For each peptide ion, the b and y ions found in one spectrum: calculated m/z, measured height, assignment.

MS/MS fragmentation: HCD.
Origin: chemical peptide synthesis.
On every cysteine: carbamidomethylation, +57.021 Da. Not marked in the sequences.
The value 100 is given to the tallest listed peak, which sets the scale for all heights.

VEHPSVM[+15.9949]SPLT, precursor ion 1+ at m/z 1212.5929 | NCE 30
330.202 28 y3
366.177 94 b3
417.234 13 y4
463.230 4 b4
550.262 35 b5
564.270 7 y5
649.330 57 b6
663.338 5 y6
796.366 46 b7
847.423 100 y8
883.398 41 b8
984.482 23 y9
1093.535 28 b10

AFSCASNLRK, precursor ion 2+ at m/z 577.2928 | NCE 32
147.113 8 y1
219.113 48 b2
303.214 6 y2
306.145 13 b3
344.709 2 y6^2
416.298 5 y3
424.724 28 y7^2
466.175 2 b4
468.240 87 y8^2
504.240 1 b9^2
530.341 10 y4
537.213 1 b5
541.774 33 y9^2
617.373 48 y5
688.410 65 y6
848.441 40 y7
851.372 1 b8
935.473 100 y8
1007.473 3 b9
1082.541 2 y9

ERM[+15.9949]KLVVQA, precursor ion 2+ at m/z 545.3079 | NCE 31
218.114 69 y2
286.151 4 b2
317.182 22 y3
337.686 7 b5^2
387.221 32 b6^2
433.186 5 b3
436.755 17 b7^2
480.787 7 y8^2
500.784 34 b8^2
561.281 10 b4
674.365 31 b5
773.434 86 b6
872.502 100 b7
1000.561 2 b8

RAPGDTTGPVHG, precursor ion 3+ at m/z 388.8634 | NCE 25
205.113 24 y4^2
213.098 80 y2
228.146 24 b2
233.624 7 y5^2
299.651 10 b6^2
382.220 34 b4
409.219 40 y4
466.241 91 y5
497.247 100 b5
567.289 31 y6
598.294 37 b6

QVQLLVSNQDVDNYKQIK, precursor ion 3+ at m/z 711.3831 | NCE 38
147.113 64 y1
228.134 100 b2
260.197 39 y2
356.193 47 b3
388.255 45 y3
469.277 15 b4
516.350 50 y4
582.361 6 b5
679.414 31 y5
682.844 5 y11^2
726.360 18 y12^2
793.457 47 y6
908.484 70 y7
1002.542 21 y17^2
1007.552 36 y8
1122.579 43 y9
1451.713 16 y12

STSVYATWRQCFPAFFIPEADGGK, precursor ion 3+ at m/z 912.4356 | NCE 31
147.113 4 y1
189.087 7 b2
204.134 1 y2
261.156 18 y3
276.119 4 b3
337.161 2 y7^2
375.187 4 b4
376.183 5 y4
447.220 12 y5
467.237 3 y9^2
538.251 2 b5
624.817 6 y12^2
673.315 100 y7
698.351 3 y13^2
786.399 15 y8
933.468 17 y9
1013.486 4 y17^2
1064.010 5 y18^2
1080.522 12 b18^2
1080.536 12 y10
1099.528 7 y19^2
1151.573 6 y11
1180.562 4 b20^2
1180.575 4 b10
1181.060 10 y20^2
1248.626 17 y12
1340.605 5 b11
1487.674 9 b12

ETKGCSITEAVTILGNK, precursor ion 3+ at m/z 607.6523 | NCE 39
147.113 59 y1
216.134 8 y4^2
231.098 47 b2
261.156 38 y2
318.177 83 y3
416.214 6 b4
431.261 100 y4
439.208 6 b8^2
503.729 4 b9^2
544.345 42 y5
576.245 6 b5
645.393 88 y6
663.277 19 b6
744.461 38 y7
752.390 12 b14^2
776.361 17 b7
815.499 36 y8
846.453 5 y16^2
877.408 5 b8
944.541 16 y9
1045.589 15 y10
1077.488 9 b10

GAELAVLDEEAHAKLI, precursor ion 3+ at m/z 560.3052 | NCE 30
129.066 64 b2
132.102 45 y1
245.186 29 y2
258.108 79 b3
371.193 12 b4
373.281 12 y3
442.230 22 b5
455.753 7 y8^2
513.267 34 y9^2
541.298 10 b6
569.809 100 y10^2
581.377 13 y5
619.343 68 y11^2
654.862 75 y12^2
711.404 31 y13^2
910.499 16 y8
1025.526 60 y9
1138.610 27 y10

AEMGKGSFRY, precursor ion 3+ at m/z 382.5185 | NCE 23
182.081 14 y1
201.087 28 b2
243.129 1 y3^2
379.203 6 y6^2
407.714 19 y7^2
473.234 100 y8^2
485.251 2 y3
537.755 31 y9^2
572.283 2 y4
629.304 18 y5
757.399 1 y6
814.421 5 y7